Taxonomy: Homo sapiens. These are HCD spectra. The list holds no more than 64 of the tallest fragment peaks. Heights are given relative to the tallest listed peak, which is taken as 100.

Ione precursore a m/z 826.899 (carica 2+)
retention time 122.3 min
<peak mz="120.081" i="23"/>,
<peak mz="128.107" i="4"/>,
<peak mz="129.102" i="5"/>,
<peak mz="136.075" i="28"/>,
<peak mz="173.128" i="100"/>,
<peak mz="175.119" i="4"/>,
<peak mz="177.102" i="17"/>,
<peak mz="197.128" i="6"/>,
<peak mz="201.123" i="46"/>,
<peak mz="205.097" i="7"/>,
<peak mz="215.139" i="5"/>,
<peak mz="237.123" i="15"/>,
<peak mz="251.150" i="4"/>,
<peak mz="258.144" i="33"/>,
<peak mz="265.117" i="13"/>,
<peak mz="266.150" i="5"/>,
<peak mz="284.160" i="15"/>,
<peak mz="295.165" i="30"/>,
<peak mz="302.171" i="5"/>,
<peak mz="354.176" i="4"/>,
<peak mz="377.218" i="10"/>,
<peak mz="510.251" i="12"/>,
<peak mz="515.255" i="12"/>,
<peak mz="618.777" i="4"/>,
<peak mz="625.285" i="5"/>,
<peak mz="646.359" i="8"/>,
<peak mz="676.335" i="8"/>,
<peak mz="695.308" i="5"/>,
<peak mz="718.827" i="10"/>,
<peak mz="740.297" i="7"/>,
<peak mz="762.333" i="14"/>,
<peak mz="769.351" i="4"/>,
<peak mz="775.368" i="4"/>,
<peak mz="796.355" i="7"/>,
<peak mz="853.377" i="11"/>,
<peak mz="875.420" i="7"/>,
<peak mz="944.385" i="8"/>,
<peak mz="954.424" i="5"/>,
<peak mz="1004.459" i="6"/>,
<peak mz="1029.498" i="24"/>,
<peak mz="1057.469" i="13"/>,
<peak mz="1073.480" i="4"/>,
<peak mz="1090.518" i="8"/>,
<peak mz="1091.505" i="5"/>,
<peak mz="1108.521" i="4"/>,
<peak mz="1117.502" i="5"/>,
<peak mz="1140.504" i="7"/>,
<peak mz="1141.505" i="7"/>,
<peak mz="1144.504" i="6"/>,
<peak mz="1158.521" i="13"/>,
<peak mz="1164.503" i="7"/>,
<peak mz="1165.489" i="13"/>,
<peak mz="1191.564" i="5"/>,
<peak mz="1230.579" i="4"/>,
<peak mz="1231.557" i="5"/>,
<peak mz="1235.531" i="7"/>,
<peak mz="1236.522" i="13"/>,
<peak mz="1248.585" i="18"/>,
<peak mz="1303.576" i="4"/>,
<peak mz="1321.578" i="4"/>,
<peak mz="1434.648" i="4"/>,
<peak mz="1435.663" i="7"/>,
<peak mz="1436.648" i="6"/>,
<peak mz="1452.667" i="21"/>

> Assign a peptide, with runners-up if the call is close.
{"TVGFGTNNSEHITYL": "99%"}

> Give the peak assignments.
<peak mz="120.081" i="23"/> [imm. F],
<peak mz="128.107" i="4"/> [n/a],
<peak mz="129.102" i="5"/> [n/a],
<peak mz="136.075" i="28"/> [imm. Y],
<peak mz="173.128" i="100"/> [a2],
<peak mz="175.119" i="4"/> [n/a],
<peak mz="177.102" i="17"/> [int(GF-CO)],
<peak mz="197.128" i="6"/> [int(IT-H2O)],
<peak mz="201.123" i="46"/> [b2],
<peak mz="205.097" i="7"/> [int(GF)],
<peak mz="215.139" i="5"/> [int(IT)],
<peak mz="237.123" i="15"/> [int(TY-CO)],
<peak mz="251.150" i="4"/> [int(HI)],
<peak mz="258.144" i="33"/> [b3],
<peak mz="265.117" i="13"/> [int(TY)],
<peak mz="266.150" i="5"/> [n/a],
<peak mz="284.160" i="15"/> [n/a],
<peak mz="295.165" i="30"/> [y2],
<peak mz="302.171" i="5"/> [n/a],
<peak mz="354.176" i="4"/> [n/a],
<peak mz="377.218" i="10"/> [n/a],
<peak mz="510.251" i="12"/> [n/a],
<peak mz="515.255" i="12"/> [n/a],
<peak mz="618.777" i="4"/> [n/a],
<peak mz="625.285" i="5"/> [n/a],
<peak mz="646.359" i="8"/> [y5],
<peak mz="676.335" i="8"/> [n/a],
<peak mz="695.308" i="5"/> [n/a],
<peak mz="718.827" i="10"/> [n/a],
<peak mz="740.297" i="7"/> [n/a],
<peak mz="762.333" i="14"/> [n/a],
<peak mz="769.351" i="4"/> [n/a],
<peak mz="775.368" i="4"/> [n/a],
<peak mz="796.355" i="7"/> [n/a],
<peak mz="853.377" i="11"/> [n/a],
<peak mz="875.420" i="7"/> [n/a],
<peak mz="944.385" i="8"/> [n/a],
<peak mz="954.424" i="5"/> [n/a],
<peak mz="1004.459" i="6"/> [n/a],
<peak mz="1029.498" i="24"/> [n/a],
<peak mz="1057.469" i="13"/> [n/a],
<peak mz="1073.480" i="4"/> [y9-NH3],
<peak mz="1090.518" i="8"/> [y9],
<peak mz="1091.505" i="5"/> [n/a],
<peak mz="1108.521" i="4"/> [n/a],
<peak mz="1117.502" i="5"/> [n/a],
<peak mz="1140.504" i="7"/> [n/a],
<peak mz="1141.505" i="7"/> [n/a],
<peak mz="1144.504" i="6"/> [b11],
<peak mz="1158.521" i="13"/> [n/a],
<peak mz="1164.503" i="7"/> [n/a],
<peak mz="1165.489" i="13"/> [n/a],
<peak mz="1191.564" i="5"/> [y10],
<peak mz="1230.579" i="4"/> [y11-H2O],
<peak mz="1231.557" i="5"/> [y11-NH3],
<peak mz="1235.531" i="7"/> [n/a],
<peak mz="1236.522" i="13"/> [n/a],
<peak mz="1248.585" i="18"/> [y11],
<peak mz="1303.576" i="4"/> [n/a],
<peak mz="1321.578" i="4"/> [n/a],
<peak mz="1434.648" i="4"/> [y13-H2O],
<peak mz="1435.663" i="7"/> [y13-NH3],
<peak mz="1436.648" i="6"/> [n/a],
<peak mz="1452.667" i="21"/> [y13]